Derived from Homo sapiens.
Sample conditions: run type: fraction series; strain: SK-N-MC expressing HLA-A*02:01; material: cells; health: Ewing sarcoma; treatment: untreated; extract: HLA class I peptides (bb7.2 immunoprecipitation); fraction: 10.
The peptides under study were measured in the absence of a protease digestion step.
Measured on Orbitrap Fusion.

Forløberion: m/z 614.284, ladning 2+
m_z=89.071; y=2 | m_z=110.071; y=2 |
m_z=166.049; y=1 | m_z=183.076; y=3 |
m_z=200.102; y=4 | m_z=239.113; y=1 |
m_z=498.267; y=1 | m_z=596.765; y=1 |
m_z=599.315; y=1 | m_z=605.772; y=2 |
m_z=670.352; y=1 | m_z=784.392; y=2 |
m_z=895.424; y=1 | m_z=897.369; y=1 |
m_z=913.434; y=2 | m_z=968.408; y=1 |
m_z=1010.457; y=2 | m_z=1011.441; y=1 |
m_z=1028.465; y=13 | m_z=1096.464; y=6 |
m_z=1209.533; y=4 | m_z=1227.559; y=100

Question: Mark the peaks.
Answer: y4+ = 498.267, y5+ +T = 599.315, y6+ +A = 670.352, y7+ +N = 784.392, y8+ +E = 913.434, y9+ +D = 1028.465, b2+ +AQ = 200.102, b9+ = 968.408, b10+ +Q = 1096.464, y8-H2O+ = 895.424, y9-H2O+ = 1010.457, y9-NH3+ = 1011.441, b2-NH3+ = 183.076, precursor-NH3++ = 605.772, precursor+ = 1227.559, imm(H) = 110.071

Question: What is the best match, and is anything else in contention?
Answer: AQDENATHTQL
Posterior probability: 99%